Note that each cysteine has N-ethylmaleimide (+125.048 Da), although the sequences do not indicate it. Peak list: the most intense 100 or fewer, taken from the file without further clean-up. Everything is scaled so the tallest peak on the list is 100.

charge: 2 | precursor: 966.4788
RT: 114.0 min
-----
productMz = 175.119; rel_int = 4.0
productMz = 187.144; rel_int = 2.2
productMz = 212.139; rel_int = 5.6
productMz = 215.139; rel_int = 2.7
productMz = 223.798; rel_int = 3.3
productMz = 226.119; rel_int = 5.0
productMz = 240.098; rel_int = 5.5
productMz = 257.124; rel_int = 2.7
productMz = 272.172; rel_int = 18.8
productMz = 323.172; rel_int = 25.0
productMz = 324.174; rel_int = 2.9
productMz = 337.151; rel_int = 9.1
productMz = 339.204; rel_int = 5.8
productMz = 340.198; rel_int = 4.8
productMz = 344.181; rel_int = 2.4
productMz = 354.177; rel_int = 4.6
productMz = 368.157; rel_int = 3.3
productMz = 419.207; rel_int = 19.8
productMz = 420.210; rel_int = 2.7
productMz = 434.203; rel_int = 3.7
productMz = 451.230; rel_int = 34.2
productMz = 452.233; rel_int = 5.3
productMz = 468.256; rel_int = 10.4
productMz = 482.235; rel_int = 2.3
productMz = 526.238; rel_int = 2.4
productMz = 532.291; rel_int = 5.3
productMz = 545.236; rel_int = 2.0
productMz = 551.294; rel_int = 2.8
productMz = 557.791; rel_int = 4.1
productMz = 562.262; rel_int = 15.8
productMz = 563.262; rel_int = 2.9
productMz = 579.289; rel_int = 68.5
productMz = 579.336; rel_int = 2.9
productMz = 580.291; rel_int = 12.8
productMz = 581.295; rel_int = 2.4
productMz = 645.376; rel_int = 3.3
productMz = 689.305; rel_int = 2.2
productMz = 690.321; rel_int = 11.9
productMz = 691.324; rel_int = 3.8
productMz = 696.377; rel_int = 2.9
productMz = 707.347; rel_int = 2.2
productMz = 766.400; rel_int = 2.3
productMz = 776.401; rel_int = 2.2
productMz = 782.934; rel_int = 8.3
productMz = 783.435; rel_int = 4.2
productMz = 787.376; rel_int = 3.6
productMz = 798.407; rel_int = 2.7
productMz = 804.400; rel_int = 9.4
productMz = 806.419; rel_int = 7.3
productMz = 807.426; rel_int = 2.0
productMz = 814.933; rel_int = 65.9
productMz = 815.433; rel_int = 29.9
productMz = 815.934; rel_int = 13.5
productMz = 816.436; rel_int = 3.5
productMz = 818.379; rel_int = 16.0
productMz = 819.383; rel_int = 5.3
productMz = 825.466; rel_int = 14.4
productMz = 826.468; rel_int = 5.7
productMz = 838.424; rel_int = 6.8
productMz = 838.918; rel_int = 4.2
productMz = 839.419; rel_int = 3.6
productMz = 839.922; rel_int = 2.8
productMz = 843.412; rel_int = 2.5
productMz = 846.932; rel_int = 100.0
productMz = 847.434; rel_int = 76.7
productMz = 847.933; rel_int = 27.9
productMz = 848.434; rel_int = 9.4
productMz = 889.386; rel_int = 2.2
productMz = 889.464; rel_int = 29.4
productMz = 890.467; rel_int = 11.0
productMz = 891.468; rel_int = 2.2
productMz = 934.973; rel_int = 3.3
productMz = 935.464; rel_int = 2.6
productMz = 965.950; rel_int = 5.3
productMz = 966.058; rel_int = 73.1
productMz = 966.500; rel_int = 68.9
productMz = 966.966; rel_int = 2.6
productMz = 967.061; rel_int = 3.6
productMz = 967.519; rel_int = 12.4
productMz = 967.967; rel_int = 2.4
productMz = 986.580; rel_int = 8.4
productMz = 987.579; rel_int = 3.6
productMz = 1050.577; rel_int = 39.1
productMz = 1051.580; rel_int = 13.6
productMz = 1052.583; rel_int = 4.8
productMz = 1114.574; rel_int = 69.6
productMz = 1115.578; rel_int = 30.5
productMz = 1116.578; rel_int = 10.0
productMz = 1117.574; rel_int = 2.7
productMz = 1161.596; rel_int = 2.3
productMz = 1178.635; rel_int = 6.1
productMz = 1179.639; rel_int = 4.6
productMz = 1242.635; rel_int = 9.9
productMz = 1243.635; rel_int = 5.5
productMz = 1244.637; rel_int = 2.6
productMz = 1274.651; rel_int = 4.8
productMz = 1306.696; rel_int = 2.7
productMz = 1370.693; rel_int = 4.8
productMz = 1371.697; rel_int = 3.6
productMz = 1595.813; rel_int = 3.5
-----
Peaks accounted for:
| m/z | ion |
|---|---|
| 175.119 | y1 |
| 226.119 | int. QP |
| 240.098 | b2 |
| 257.124 | int. QQ |
| 272.172 | y2 |
| 323.172 | int. QPP |
| 324.174 | int. QPP iso1 |
| 337.151 | b3 |
| 354.177 | int. PQQ |
| 419.207 | y3 |
| 420.210 | y3 iso1 |
| 434.203 | b4 |
| 451.230 | int. QPPQ |
| 452.233 | int. QPPQ iso1 |
| 482.235 | int. PQQQ |
| 532.291 | y4 |
| 545.236 | b5-NH3 |
| 557.791 | y9^2 |
| 562.262 | b5 |
| 563.262 | b5 iso1 |
| 579.289 | int. PPQQQ |
| 580.291 | int. PPQQQ iso1 |
| 581.295 | int. PPQQQ iso2 |
| 645.376 | y5 |
| 690.321 | b6 |
| 691.324 | b6 iso1 |
| 696.377 | int. PQPM[+15.9949]LI |
| 707.347 | int. PQQQPQ |
| 798.407 | y13^2 |
| 814.933 | y14-CH4SO^2 |
| 815.433 | y14-CH4SO^2 iso1 |
| 815.934 | y14-CH4SO^2 iso2 |
| 816.436 | y14-CH4SO^2 iso3 |
| 818.379 | b7 |
| 819.383 | b7 iso1 |
| 825.466 | y7-CH4SO |
| 826.468 | y7-CH4SO iso1 |
| 838.424 | y14-NH3^2 |
| 838.918 | y14-NH3^2 iso1 |
| 839.419 | y14-NH3^2 iso2 |
| 839.922 | y14-NH3^2 iso3 |
| 846.932 | y14^2 |
| 847.434 | y14^2 iso1 |
| 847.933 | y14^2 iso2 |
| 848.434 | y14^2 iso3 |
| 889.464 | y7 |
| 890.467 | y7 iso1 |
| 891.468 | y7 iso2 |
| 1050.577 | y9-CH4SO |
| 1051.580 | y9-CH4SO iso1 |
| 1052.583 | y9-CH4SO iso2 |
| 1114.574 | y9 |
| 1115.578 | y9 iso1 |
| 1116.578 | y9 iso2 |
| 1117.574 | y9 iso3 |
| 1178.635 | y10-CH4SO |
| 1179.639 | y10-CH4SO iso1 |
| 1242.635 | y10 |
| 1243.635 | y10 iso1 |
| 1244.637 | y10 iso2 |
| 1306.696 | y11-CH4SO |
| 1370.693 | y11 |
| 1371.697 | y11 iso1 |
| 1595.813 | y13 |
ID: [-17.0265]-QQPPQQQPQPM[+15.9949]LIM[+15.9949]PR [secure, 99%]
PTMs: cyclisation to pyroglutamate on the N-terminus, oxidation on M11 and oxidation on M14
Source protein: Caprin homolog (Capr, Q9I7D3)
Position in protein: 614-629
Species: Drosophila melanogaster
Stretches of unproven order: Q1-Q2, P8-Q9, P10-M11

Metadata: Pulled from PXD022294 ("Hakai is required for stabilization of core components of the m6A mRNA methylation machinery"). The specimen is from Drosophila melanogaster. Sample conditions: strain: S2R+; material: cells; genotype: control knockdown (lacZ dsRNA). The proteins were cleaved with trypsin. Mass spectrometer: Q Exactive Plus. Fragmentation method: HCD.